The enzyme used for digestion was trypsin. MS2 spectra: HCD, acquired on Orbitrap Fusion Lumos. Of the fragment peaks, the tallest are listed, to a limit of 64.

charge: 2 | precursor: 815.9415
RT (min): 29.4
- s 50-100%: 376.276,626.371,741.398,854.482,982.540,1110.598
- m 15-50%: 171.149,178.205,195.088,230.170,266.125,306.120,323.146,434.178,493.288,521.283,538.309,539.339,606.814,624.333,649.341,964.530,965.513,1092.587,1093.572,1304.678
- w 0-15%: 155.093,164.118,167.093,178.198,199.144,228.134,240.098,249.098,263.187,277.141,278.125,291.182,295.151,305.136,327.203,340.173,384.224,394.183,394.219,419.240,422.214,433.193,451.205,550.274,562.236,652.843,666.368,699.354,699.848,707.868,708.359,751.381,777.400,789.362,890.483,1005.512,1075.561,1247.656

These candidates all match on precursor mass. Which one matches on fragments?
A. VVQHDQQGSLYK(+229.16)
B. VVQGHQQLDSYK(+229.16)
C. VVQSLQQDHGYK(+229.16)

VVQGHQQLDSYK(+229.16), option B. b and y ions that find a matching peak: 6 for A, 19 for B and 6 for C.

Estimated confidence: 0.99
Peaks accounted for: 167.093 -> GH-CO internal, 171.149 -> a2+, 195.088 -> GH internal, 199.144 -> b2+, 228.134 -> VQ internal, 230.170 -> whole tag, 266.125 -> HQ internal, 323.146 -> QGH internal, 327.203 -> b3+, 376.276 -> y1+, 384.224 -> b4+, 394.183 -> HQQ internal, 422.214 -> VQGH internal, 451.205 -> QGHQ internal, 493.288 -> a5+, 521.283 -> b5+, 539.339 -> y2+, 624.333 -> y8++, 626.371 -> y3+, 649.341 -> b6+, 652.843 -> y9++, 707.868 -> y10-H2O++, 708.359 -> y10-NH3++, 741.398 -> y4+, 777.400 -> b7+, 854.482 -> y5+, 890.483 -> b8+, 964.530 -> y6-H2O+, 965.513 -> y6-NH3+, 982.540 -> y6+, 1005.512 -> b9+, 1092.587 -> y7-H2O+, 1093.572 -> y7-NH3+, 1110.598 -> y7+, 1247.656 -> y8+, 1304.678 -> y9+